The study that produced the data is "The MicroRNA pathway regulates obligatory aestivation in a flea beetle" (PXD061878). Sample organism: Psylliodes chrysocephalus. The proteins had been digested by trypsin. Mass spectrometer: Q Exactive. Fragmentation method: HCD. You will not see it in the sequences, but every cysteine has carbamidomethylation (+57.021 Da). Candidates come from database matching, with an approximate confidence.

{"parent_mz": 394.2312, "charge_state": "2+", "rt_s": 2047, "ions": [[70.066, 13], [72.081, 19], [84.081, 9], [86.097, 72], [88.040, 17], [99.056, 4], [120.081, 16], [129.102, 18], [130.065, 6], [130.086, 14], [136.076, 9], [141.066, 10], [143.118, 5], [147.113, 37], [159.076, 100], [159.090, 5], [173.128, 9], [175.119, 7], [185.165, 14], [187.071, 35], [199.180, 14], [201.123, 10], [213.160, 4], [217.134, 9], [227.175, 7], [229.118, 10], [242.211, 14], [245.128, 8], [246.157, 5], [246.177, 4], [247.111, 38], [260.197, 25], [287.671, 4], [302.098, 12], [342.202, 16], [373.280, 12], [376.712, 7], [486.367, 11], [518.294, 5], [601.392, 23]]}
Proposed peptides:
  DADLLIK (99%)
Modifications: none
Molecular formula: C35H62N8O12
Theoretical neutral mass: 786.4487 Da
Precursor mass error: -1.1 ppm
Explained intensity: 67%
Bond coverage: 5 of 6
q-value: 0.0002
Organism: Psylliodes chrysocephalus
Observed mass: 786.448 Da
Ions assigned: 147.11 is y1 | 260.20 is y2 | 373.28 is y3 | 486.37 is y4 | 601.39 is y5 | 187.07 is b2 | 302.10 is b3 | 129.10 is y1-H2O | 130.09 is y1-NH3 | 88.04 is a1 | 159.08 is a2 | 199.18 is int. LL-CO | 201.12 is int. DL-CO | 227.18 is int. LL | 229.12 is int. DL | 342.20 is int. DLL | 84.08 is immonium K-NH3 | 86.10 is immonium L/I